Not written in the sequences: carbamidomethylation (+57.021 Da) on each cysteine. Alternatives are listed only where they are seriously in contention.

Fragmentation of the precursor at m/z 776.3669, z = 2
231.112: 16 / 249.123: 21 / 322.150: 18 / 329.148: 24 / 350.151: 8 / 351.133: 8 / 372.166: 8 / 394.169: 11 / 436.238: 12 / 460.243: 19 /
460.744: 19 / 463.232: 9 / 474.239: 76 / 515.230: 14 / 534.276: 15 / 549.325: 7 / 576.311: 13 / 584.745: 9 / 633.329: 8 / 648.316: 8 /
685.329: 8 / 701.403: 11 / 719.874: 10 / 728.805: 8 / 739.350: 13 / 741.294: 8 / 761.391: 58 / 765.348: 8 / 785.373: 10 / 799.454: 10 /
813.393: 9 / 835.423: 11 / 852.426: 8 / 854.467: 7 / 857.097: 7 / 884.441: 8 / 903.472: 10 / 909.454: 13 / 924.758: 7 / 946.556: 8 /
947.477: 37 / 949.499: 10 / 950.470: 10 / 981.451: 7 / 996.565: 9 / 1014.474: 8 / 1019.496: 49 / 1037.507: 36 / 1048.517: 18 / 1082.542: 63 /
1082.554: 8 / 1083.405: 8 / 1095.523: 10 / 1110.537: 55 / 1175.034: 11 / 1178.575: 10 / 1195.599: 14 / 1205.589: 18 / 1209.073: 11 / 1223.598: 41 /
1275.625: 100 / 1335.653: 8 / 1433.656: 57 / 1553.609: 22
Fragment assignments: y2 at 329.148; y3 at 515.230; y6 at 813.393; y7 at 950.470; y9 at 1178.575; y10 at 1275.625; b6 at 739.350; b7 at 852.426; b8 at 909.454; b9 at 1037.507; b10 at 1223.598; b9-H2O at 1019.496; b10-H2O at 1205.589; b11-NH3^2 at 685.329; a2 at 249.123; a10 at 1195.599; internal GQW at 372.166; internal PEVH at 463.232
Candidate: EFPEVHLGQWYF
Probability correct: 0.99
Modified residues: none
Calculated monoisotopic mass: 1550.7194 Da
Mass error: -0.1 ppm
Bonds covered: 8 of 11
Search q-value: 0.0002
Precursor neutral mass: 1550.719 Da
Termini: one end was not made by the enzyme
Order taken from the database: E1-F2, E4-V5, Y11-F12

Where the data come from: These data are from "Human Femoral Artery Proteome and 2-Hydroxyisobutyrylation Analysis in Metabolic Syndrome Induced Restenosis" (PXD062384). The sample was prepared from Homo sapiens. Tissue ground in liquid nitrogen, lysed in Triton X-100 buffer with protease inhibitors, acetone precipitated, trypsin digested, reduced and alkylated, desalted on Strata X SPE; Khib peptide enrichment for the modification analysis; timsTOF Pro LC-MS/MS. The protein sample was treated with trypsin for digestion. For these measurements the instrument was timsTOF Pro. Fragments with a clear isotope pattern were recalculated as singly charged ions.